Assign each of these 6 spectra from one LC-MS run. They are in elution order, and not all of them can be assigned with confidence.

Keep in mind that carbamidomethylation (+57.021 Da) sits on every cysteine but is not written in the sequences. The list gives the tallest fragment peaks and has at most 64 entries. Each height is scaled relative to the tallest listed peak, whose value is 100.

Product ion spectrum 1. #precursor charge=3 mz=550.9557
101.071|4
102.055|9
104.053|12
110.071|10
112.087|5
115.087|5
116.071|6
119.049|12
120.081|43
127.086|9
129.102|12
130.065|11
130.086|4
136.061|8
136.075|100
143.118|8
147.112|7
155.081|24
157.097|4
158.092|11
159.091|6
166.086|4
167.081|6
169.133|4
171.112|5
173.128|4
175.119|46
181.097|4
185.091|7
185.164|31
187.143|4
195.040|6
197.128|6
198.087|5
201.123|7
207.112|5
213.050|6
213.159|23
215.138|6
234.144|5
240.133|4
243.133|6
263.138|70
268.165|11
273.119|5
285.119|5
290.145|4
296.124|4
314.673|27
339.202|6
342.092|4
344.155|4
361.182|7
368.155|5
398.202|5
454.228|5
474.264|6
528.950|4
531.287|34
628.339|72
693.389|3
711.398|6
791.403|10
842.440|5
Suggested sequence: IVLSGGTTMYPGIADR (0.99)
Mods: none; Mass error: +0.3 ppm; Bonds covered: 8 of 15; Specificity: one end was not made by the enzyme; Residues the ladder does not order: I1-V2, L3-M9
Peak assignments: Imm-Y (136.08) | y6+ (628.34) | y1+ (175.12) | y5+ (531.29) | a2+ (185.16) | y6++ (314.67) | internal-PG (155.08) | b2+ (213.16) | Imm-M (104.05) | y1-NH3+ (158.09) | internal-PGI (268.17) | y7+ (791.40) | internal-PG-CO (127.09) | internal-GI-CO (143.12) | internal-LS (201.12) | y3+ (361.18) | internal-PGIA (339.20) | b8-H2O+ (711.40) | y4+ (474.26) | b9-H2O+ (842.44) | y2-NH3+ (273.12) | internal-GI (171.11) | Imm-R-NH3 (112.09) | internal-PGIAD (454.23) | y3-NH3+ (344.16) | internal-LS-CO (173.13) | y2+ (290.15) | y3++ (181.10)

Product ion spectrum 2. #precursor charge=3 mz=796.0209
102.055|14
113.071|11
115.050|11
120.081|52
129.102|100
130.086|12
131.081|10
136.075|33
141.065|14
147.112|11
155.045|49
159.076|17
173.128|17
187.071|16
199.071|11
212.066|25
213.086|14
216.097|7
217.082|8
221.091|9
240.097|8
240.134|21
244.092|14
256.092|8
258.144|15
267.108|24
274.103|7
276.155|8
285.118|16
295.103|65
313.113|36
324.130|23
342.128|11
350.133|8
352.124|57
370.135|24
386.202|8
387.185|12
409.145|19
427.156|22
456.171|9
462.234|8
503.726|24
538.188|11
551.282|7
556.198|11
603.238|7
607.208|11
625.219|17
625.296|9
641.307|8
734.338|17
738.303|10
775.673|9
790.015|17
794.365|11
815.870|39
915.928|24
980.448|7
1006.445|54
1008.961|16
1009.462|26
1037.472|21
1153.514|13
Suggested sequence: GN(-nh3)GTGGESIYGEKFPDENFQEK (0.75)
Peak assignments: y1-H2O+ (129.10) | b4-H2O+ (295.10) | b5-H2O+ (352.12) | y8+ (1006.45) | Imm-F (120.08) | b2+ (155.05) | y13++ (815.87) | b4+ (313.11) | Imm-Y (136.08) | y17++ isotope (1009.46) | b3+ (212.07) | b5+ (370.14) | y8++ (503.73) | y15++ (915.93) | b6+ (427.16) | y18++ (1037.47) | b6-H2O+ (409.15) | prec-H2O+++ (790.02) | internal-GT (159.08) | b8-H2O+ (625.22) | y12++ (734.34) | a4+ (285.12) | internal-GE (187.07) | y17++ (1008.96) | y2-H2O+ (258.14) | internal-EN (244.09) | internal-GT-H2O (141.07) | internal-PD (213.09) | Imm-E (102.06) | y9+ (1153.51) | y3-NH3+ (387.19) | y1-NH3+ (130.09) | b7-H2O+ (538.19) | y1+ (147.11) | internal-ES-H2O (199.07) | b7+ (556.20) | y6+ (794.37) | internal-PDE (342.13) | internal-GG (115.05) | b9-H2O+ (738.30) | internal-GT-CO (131.08) | internal-YG (221.09) | internal-PDEN (456.17) | internal-N(-nh3)GT (256.09) | internal-YGE (350.13) | internal-ES (217.08) | internal-GEKF (462.23) | y3-H2O+ (386.20) | y2+ (276.16) | y10++ (641.31) | y4+ (551.28) | internal-GTG (216.10) | y16++ (980.45) | internal-GES (274.10) | internal-PDENF (603.24)

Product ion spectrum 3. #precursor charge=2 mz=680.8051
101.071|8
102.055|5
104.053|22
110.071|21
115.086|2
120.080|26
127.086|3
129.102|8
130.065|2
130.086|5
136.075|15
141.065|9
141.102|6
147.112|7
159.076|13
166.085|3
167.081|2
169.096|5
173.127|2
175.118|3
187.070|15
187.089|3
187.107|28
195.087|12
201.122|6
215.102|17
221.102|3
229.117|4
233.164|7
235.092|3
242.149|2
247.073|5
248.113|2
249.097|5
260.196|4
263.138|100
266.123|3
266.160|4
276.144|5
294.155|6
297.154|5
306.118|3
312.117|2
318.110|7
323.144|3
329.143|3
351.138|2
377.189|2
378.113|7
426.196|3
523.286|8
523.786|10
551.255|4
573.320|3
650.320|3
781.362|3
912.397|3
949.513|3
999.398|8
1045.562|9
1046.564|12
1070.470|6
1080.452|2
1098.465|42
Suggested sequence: GEMMDLQHGVPF (0.55)
Peak assignments: y2+ (263.14) | b10+ (1098.47) | Imm-F (120.08) | Imm-M (104.05) | Imm-H (110.07) | b2+ (187.07) | a2+ (159.08) | internal-HG (195.09) | Imm-Q (101.07) | b9+ (999.40) | b3+ (318.11) | internal-MMD (378.11) | internal-DL-CO (201.12) | internal-HGV (294.16) | a10+ (1070.47) | internal-MD (247.07) | Imm-E (102.06) | internal-DL (229.12) | y1+ (166.09) | internal-QH (266.12) | internal-QHG (323.14) | internal-LQ (242.15) | b10-H2O+ (1080.45)

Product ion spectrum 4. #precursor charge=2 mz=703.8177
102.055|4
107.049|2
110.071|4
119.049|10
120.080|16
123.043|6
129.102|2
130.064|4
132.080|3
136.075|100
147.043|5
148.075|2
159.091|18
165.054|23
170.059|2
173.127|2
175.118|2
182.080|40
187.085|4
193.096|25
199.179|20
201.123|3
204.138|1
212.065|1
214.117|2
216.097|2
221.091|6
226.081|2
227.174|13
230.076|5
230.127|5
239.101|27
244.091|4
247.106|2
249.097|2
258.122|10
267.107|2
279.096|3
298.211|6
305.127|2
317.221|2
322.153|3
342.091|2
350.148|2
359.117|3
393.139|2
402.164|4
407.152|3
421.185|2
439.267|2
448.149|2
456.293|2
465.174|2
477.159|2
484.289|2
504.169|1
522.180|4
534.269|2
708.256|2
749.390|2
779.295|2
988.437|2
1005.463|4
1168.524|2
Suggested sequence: LIAWYDNEYGY (0.99)
Mods: none; Mass error: +1.3 ppm; Bonds covered: 6 of 10; Specificity: one end was not made by the enzyme; Residues the ladder does not order: Y5-E8
Peak assignments: Imm-Y (136.08) | y1+ (182.08) | y2+ (239.10) | a2+ (199.18) | Imm-W (159.09) | b2+ (227.17) | internal-AW (258.12) | b3+ (298.21) | y2-H2O+ (221.09) | internal-DN (230.08) | internal-AW-CO (230.13) | Imm-E (102.06) | y3+ (402.16) | internal-NE (244.09) | internal-YDNE (522.18) | b8+ (1005.46) | internal-DNE (359.12) | internal-WY-CO (322.15) | internal-YD (279.10) | internal-NEY (407.15) | internal-NE-H2O (226.08) | internal-AWY (421.19) | a4+ (456.29) | b4+ (484.29) | internal-WY (350.15) | internal-YDN (393.14) | internal-IAWY (534.27) | internal-WYD (465.17) | b9+ (1168.52) | internal-NE-CO (216.10) | b8-NH3+ (988.44)

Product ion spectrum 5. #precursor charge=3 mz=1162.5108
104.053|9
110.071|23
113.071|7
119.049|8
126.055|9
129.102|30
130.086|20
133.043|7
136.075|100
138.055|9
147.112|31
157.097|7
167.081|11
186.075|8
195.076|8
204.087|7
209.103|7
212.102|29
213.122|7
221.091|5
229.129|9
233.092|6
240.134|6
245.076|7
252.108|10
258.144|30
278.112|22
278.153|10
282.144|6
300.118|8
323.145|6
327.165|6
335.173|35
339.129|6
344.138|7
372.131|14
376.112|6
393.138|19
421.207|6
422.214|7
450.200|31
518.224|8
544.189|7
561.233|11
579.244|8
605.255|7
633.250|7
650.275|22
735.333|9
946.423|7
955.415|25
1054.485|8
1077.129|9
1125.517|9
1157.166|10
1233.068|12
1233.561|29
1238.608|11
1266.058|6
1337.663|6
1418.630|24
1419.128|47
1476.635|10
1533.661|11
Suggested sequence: SGIYNDPNCPSDEDYVNHAVLAVGYGVEN(deam)GMK (0.90)
Mods: deamidation on N29; Mass error: -2.3 ppm; Bonds covered: 15 of 31; Residues the ladder does not order: S1-I3, N5-D6, P7-C9, P10-A19, G24-Y25, G26-V27
Peak assignments: Imm-Y (136.08) | y26++ isotope (1419.13) | y3+ (335.17) | y1+ (147.11) | y4+ (450.20) | b3+ (258.14) | y1-H2O+ (129.10) | internal-PN (212.10) | y23++ isotope (1233.56) | y9+ (955.42) | y26++ (1418.63) | Imm-H (110.07) | b6+ (650.28) | internal-YN (278.11) | y1-NH3+ (130.09) | internal-YND (393.14) | internal-PNC (372.13) | y23++ (1233.07) | y12+ (1238.61) | y5-H2O+ (561.23) | y2+ (278.15) | internal-NH (252.11) | y11+ (1125.52) | Imm-M (104.05) | y7+ (735.33) | y10+ (1054.49) | y5+ (579.24) | internal-PSD (300.12) | b5-NH3+ (518.22) | internal-DE (245.08) | internal-HA (209.10) | b6-NH3+ (633.25) | internal-VG (157.10) | Imm-C(cam) (133.04) | internal-PSDED (544.19) | internal-VNHA (422.21) | b3-H2O+ (240.13) | internal-NHA (323.15) | y13+ (1337.66) | b4+ (421.21) | b23++ (1266.06) | internal-GY (221.09)

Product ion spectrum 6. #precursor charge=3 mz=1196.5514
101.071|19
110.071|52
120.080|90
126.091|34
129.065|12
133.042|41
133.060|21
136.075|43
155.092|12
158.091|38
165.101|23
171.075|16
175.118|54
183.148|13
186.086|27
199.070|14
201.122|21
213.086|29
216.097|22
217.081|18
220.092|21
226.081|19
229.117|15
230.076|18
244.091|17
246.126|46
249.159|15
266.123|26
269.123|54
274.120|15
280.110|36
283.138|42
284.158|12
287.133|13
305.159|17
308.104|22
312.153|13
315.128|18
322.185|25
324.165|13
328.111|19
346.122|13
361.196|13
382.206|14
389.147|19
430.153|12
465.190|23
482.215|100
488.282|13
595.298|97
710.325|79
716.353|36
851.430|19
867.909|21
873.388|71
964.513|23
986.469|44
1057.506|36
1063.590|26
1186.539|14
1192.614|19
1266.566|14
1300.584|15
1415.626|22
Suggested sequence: NATLSVHQLVENTDETFCIDNEALYDICFR (0.99)
Mods: only the fixed ones; Mass error: -0.6 ppm; Bonds covered: 17 of 29; Specificity: one end was not made by the enzyme; Residues the ladder does not order: N1-A2, L4-Q8, N12-I19
Peak assignments: y3+ (482.22) | y4+ (595.30) | Imm-F (120.08) | y5+ (710.33) | y6+ (873.39) | y1+ (175.12) | b3-H2O+ (269.12) | Imm-H (110.07) | internal-CI-CO (246.13) | y7+ (986.47) | Imm-Y (136.08) | Imm-C(cam) (133.04) | a2+ (158.09) | internal-FC-CO (280.11) | y8+ (1057.51) | b2+ (186.09) | b10+ (1063.59) | internal-HQ (266.12) | y2+ (322.19) | y3-NH3+ (465.19) | b9+ (964.51) | internal-FC (308.10) | y11+ (1415.63) | internal-NT (216.10) | internal-LS (201.12) | b16-H2O++ (867.91) | internal-TDE-H2O (328.11) | internal-CID (389.15) | internal-EN-H2O (226.08) | b11+ (1192.61) | Imm-Q (101.07) | b8+ (851.43) | internal-NEA (315.13) | internal-TD (217.08) | internal-DN (230.08) | internal-EN (244.09) | y2-NH3+ (305.16) | y10+ (1300.58) | internal-CI (274.12) | internal-VE (229.12) | b4-H2O+ (382.21) | y9+ (1186.54) | internal-TD-H2O (199.07) | b3+ (287.13) | internal-SVH (324.17) | internal-TDE (346.12) | internal-DNEA (430.15)

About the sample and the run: Organism(s): Brugia malayi. The study maps N-linked glycosylation sites across the proteome of the filarial parasite Brugia malayi at three host stages: adult female worms, adult male worms and microfilariae. Tryptic peptides were deglycosylated with PNGase F in 18O water, either without enrichment (total) or after Fbs1-GYR enrichment of N-glycopeptides. Each stage sample was a pooled lysate analysed in technical triplicate. The sample: material: microfilariae; time: microfilariae; treatment: PNGase F deglycosylation in 18O water; extract: total tryptic peptides (no enrichment). The proteins underwent trypsin digestion. How were the spectra acquired? On Q Exactive, using HCD.